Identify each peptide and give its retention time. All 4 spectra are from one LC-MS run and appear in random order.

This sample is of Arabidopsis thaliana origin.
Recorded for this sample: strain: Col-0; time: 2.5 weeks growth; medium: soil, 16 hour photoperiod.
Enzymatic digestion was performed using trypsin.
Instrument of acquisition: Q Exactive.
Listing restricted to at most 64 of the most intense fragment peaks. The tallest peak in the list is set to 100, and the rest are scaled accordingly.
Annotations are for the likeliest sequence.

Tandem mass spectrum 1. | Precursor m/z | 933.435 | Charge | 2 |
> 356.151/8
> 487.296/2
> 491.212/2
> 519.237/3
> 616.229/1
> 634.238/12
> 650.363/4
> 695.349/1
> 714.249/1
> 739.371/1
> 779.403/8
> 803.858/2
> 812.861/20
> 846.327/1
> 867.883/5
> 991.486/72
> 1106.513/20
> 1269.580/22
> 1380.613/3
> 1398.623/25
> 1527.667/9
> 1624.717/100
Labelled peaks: 487.296 y4; 650.363 y5 +Y; 779.403 y6 +E; 991.486 y8 +PD; 1106.513 y9 +D; 1269.580 y10 +Y; 1398.623 y11 +E; 1527.667 y12 +E; 1624.717 y13 +P; 812.861 y13++; 1380.613 y11-H2O; 803.858 y13-H2O++; 867.883 y14-H2O++; 634.238 int. PEEYD
Possible identities:
* IQPEEYDPDEYAIQR (confidence 99%)
Recorded at 32.3 min

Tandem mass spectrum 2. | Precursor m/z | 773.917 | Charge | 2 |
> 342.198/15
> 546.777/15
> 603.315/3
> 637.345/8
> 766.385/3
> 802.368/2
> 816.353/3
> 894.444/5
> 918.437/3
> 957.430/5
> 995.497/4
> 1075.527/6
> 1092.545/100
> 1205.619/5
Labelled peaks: 637.345 y5; 766.385 y6 +E; 894.444 y7 +Q; 995.497 y8 +T; 1092.545 y9 +P; 546.777 y9++; 1205.619 y10 +I; 603.315 y10++; 342.198 b3 +IDI; 1075.527 y9-NH3
Possible identities:
* IDIIPTQEPIHDR (confidence 99%)
Recorded at 30.4 min

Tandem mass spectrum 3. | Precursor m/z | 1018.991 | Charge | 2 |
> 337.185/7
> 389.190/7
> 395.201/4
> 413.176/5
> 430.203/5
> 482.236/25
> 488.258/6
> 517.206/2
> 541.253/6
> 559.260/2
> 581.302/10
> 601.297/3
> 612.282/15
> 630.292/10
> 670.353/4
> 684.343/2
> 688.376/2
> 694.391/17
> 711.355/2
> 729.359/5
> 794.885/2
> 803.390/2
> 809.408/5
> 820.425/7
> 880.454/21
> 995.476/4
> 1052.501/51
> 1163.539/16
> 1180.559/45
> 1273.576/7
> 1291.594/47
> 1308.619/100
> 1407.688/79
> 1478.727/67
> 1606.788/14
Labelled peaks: 395.201 y3 +YGR; 482.236 y4 +S; 581.302 y5 +V; 694.391 y6 +L; 809.408 y7 +D; 880.454 y8 +A; 995.476 y9 +D; 1052.501 y10 +G; 1180.559 y11 +Q; 1308.619 y12 +Q; 1407.688 y13 +V; 1478.727 y14 +A; 1606.788 y15 +Q; 559.260 b5; 630.292 b6 +A; 729.359 b7 +V; 1163.539 y11-NH3; 1291.594 y12-NH3; 794.885 y15-H2O++; 612.282 b6-H2O; 711.355 b7-H2O
Possible identities:
* ELGMQAVQQGDADLVSYGR (confidence 99%)
Recorded at 35.8 min

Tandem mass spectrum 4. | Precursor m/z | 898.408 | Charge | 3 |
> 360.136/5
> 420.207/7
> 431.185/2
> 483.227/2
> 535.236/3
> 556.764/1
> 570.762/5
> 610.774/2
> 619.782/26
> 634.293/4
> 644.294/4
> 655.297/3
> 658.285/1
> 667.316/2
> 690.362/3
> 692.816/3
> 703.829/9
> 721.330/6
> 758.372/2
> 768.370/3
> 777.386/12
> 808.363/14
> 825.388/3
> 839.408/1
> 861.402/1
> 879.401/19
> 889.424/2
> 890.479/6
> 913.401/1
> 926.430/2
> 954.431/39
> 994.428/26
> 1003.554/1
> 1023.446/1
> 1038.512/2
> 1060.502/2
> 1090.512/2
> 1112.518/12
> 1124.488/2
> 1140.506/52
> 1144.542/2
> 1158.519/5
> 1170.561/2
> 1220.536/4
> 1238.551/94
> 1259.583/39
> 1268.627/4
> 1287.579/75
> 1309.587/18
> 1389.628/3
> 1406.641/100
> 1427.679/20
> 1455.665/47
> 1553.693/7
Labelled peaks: 420.207 y3 +NMR; 535.236 y4 +D; 634.293 y5 +V; 721.330 y6 +S; 808.363 y7 +S; 879.401 y8 +A; 994.428 y9 +D; 1238.551 y11 +PF; 619.782 y11++; 1309.587 y12 +A; 655.297 y12++; 1406.641 y13 +P; 703.829 y13++; 1553.693 y14 +F; 483.227 b4; 667.316 b6 +PS; 768.370 b7 +T; 825.388 b8 +G; 954.431 b9 +E; 1140.506 b10 +W; 570.762 b10++; 1287.579 b11 +F; 644.294 b11++; 692.816 b12++ +P; 1455.665 b13 +A; 861.402 y8-H2O; 1220.536 y11-H2O; 610.774 y11-H2O++; 1389.628 y13-NH3; 926.430 a9; 1112.518 a10; 1259.583 a11; 1427.679 a13; 658.285 int. PSTGEW
Possible identities:
* DRPNPSTGEWFPAPFDASSVDNMR (confidence 99%)
Recorded at 38.9 min